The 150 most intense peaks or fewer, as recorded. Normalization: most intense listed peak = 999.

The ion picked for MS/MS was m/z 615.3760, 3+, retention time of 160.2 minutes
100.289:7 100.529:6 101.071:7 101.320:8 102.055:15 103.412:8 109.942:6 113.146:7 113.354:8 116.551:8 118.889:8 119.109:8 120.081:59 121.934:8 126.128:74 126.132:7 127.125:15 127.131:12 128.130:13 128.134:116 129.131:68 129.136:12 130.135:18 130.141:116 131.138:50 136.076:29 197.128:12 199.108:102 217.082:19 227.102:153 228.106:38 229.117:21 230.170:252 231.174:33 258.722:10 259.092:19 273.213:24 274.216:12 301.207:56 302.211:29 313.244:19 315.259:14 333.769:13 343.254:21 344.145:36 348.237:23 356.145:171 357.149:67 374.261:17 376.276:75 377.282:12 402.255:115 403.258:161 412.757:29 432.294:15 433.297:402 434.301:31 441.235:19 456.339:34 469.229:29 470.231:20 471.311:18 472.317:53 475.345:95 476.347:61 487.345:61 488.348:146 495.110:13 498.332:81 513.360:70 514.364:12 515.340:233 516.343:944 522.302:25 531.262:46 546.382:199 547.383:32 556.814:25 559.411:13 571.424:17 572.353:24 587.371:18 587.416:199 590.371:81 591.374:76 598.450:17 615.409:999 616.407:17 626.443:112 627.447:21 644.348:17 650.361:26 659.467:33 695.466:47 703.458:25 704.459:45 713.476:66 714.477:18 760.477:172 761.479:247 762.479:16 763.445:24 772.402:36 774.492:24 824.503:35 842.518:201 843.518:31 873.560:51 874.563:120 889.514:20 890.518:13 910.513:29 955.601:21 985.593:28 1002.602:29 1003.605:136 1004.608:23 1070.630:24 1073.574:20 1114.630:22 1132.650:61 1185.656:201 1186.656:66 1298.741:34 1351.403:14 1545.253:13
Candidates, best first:
  (+229.16)-LLGLSELDDLLGK(+229.16) - almost certain, 99%
Intensity explained: 32%; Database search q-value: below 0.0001; Neutral mass: 1843.106 Da; Stretches of unproven order: none
Annotated peaks:
102.055 → E immonium
126.128 → reporter ion
126.132 → reporter ion
127.125 → reporter ion
127.131 → reporter ion
128.130 → reporter ion
128.134 → reporter ion
129.131 → reporter ion
129.136 → reporter ion
130.135 → reporter ion
130.141 → reporter ion
131.138 → reporter ion
230.170 → cleaved tag
231.174 → cleaved tag 13C
315.259 → a1
343.254 → b1
344.145 → int. LDD
376.276 → y1
377.282 → y1 13C
433.297 → y2
434.301 → y2 13C
456.339 → b2
513.360 → b3
514.364 → b3 13C
546.382 → y3
547.383 → y3 13C
598.450 → a4
626.443 → b4
627.447 → b4 13C
659.467 → y4
695.466 → b5-H2O
713.476 → b5
714.477 → b5 13C
774.492 → y5
824.503 → b6-H2O
842.518 → b6
843.518 → b6 13C
889.514 → y6
890.518 → y6 13C
955.601 → b7
1002.602 → y7
1070.630 → b8
1185.656 → b9
1186.656 → b9 13C
1298.741 → b10

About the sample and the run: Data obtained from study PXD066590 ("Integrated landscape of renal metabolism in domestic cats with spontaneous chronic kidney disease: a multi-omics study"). In terms of species, the sample is from Felis catus. Conditions of this sample: material: kidney medulla. The peptides come from proteins digested with trypsin. Instrument of acquisition: Orbitrap Fusion Lumos.